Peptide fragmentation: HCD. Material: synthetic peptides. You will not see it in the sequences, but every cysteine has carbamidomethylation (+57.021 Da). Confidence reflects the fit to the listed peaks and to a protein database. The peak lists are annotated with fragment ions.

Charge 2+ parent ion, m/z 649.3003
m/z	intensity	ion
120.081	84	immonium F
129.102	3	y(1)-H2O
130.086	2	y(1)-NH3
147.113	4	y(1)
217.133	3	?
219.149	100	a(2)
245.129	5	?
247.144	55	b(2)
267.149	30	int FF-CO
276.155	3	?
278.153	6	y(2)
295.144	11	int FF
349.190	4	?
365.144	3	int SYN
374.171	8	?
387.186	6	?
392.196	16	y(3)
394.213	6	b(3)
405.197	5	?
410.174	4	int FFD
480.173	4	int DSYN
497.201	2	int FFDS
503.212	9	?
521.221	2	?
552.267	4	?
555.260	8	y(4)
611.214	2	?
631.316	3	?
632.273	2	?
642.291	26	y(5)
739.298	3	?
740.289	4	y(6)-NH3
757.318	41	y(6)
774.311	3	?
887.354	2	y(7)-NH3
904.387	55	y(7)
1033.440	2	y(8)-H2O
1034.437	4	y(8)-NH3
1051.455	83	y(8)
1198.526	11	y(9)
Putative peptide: VFFFDSYNMK (firm)
Molecular formula: C63H84N12O16S
Calculated mass: 1296.5849 Da
Error: +0.9 ppm
Backbone bonds with an ion: 9 of 9
Observed mass: 1296.586 Da
Residues whose order the peaks leave open: none